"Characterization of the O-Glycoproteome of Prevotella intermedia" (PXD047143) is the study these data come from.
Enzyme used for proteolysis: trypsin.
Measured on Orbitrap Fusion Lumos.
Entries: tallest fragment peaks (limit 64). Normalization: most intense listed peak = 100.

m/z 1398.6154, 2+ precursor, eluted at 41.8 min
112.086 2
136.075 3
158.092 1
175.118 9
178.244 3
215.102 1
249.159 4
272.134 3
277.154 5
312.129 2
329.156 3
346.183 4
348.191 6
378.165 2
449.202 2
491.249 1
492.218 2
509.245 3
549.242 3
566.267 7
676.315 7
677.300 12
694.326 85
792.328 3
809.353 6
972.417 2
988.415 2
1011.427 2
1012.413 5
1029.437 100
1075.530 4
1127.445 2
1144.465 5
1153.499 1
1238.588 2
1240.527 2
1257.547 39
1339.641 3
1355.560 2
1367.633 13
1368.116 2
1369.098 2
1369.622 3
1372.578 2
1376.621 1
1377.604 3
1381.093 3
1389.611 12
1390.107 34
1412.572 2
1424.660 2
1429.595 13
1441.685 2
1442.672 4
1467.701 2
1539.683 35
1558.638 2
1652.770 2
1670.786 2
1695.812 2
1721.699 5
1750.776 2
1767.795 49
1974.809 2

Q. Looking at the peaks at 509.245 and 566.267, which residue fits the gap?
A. Here the gap is 57.022, a match for glycine (G) with its residue mass of 57.021.

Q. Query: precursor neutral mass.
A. With 1.00728 as the proton mass, (m/z − 1.00728) × 2 = 2795.216 Da.

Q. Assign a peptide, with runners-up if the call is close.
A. IYAE(+14.02)AGWNRYEGDLDGYDQGYGNR [probable]

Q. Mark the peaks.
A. 112.09 -> imm R-NH3, 136.08 -> imm Y, 158.09 -> y1-NH3, 175.12 -> y1, 215.10 -> internal AE(+14.02), 249.16 -> a2, 272.13 -> y2-NH3, 277.15 -> b2, 329.16 -> y3-NH3, 346.18 -> y3, 348.19 -> b3, 378.17 -> internal YAE(+14.02), 449.20 -> internal YAE(+14.02)A, 491.25 -> b4, 492.22 -> y4-NH3, 509.25 -> y4, 549.24 -> y5-NH3, 566.27 -> y5, 677.30 -> y6-NH3, 694.33 -> y6, 792.33 -> y7-NH3, 809.35 -> y7, 972.42 -> y8, 1011.43 -> y9-H2O, 1012.41 -> y9-NH3, 1029.44 -> y9, 1075.53 -> b9, 1127.45 -> y10-NH3, 1144.47 -> y10, 1153.50 -> y20++, 1238.59 -> b10, 1240.53 -> y11-NH3, 1257.55 -> y11, 1339.64 -> a11, 1367.63 -> b11, 1372.58 -> y12, 1389.61 -> p-H2O++, 1390.11 -> p-NH3++, 1412.57 -> y13-NH3, 1424.66 -> b12, 1429.60 -> y13, 1539.68 -> b13, 1558.64 -> y14, 1652.77 -> b14, 1721.70 -> y15, 1750.78 -> b15-NH3, 1767.80 -> b15, 1974.81 -> y17-NH3

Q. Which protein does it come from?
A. Cell envelope biogenesis protein OmpA (CTI18_04755, A0A2G8IB58), residues 174 to 197 (other genes whose proteins hold it: 1).

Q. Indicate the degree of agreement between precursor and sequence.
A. Using the theoretical m/z of 1398.6179, one obtains an error of -1.8 ppm.